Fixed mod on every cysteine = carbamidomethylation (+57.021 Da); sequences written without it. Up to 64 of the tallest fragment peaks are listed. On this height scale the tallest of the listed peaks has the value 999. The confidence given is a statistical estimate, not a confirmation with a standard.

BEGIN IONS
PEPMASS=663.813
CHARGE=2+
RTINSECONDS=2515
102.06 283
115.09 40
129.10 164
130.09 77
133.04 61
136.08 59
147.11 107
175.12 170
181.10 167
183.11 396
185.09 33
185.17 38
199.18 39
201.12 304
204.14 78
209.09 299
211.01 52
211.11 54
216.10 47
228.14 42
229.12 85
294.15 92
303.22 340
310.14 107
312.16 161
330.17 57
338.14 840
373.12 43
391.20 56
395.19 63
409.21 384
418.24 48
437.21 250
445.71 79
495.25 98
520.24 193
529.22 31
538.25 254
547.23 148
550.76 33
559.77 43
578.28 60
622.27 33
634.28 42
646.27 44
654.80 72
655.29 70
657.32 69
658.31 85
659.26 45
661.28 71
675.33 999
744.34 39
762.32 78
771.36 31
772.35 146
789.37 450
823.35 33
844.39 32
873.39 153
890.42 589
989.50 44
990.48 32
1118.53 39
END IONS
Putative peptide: (-17.03)-QPEVTNPCDRK
Estimated probability: 99%
Alternatives: none
Formula: C54H87N17O20S; Calculated monoisotopic mass: 1325.6034 Da; Share of listed intensity explained: 83%; Cleavages seen: 9 of 10; Protein: Prolow-density lipoprotein receptor-related protein 1 (LRP1, Q07954); Protein positions: 4144-4154; Taxon: Homo sapiens; Residues the ladder does not order: Q1-P2
Annotated peaks: 675.33 y5 | 338.14 b3 | 890.42 y7 | 789.37 y6 | 183.11 VT-H2O internal | 409.21 a4 | 303.22 y2 | 201.12 VT internal | 209.09 b2 | 102.06 imm. E | 538.25 b5 | 437.21 b4 | 520.24 b5-H2O | 181.10 a2 | 129.10 y1-H2O | 312.16 EVT-H2O internal | 873.39 y7-NH3 | 772.35 y6-NH3 | 310.14 a3 | 147.11 y1 | 495.25 y8^2 | 229.12 EV internal | 445.71 y7^2 | 130.09 y1-NH3 | 657.32 y5-H2O | 395.19 y6^2 | 133.04 imm. C(cam) | 578.28 y4 | 330.17 EVT internal | 211.11 EV-H2O internal | 418.24 y3 | 216.10 TN internal | 373.12 PCD internal | 559.77 y9^2 | 1118.53 y9 | 550.76 y9-H2O^2 | 529.22 PCDR internal | 771.36 y6-H2O

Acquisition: In terms of species, the sample is from Homo sapiens. Conditions of this sample: method: Q Exactive, LC-MS/MS. Proteins were cut into peptides with trypsin. Fragmentation type: HCD.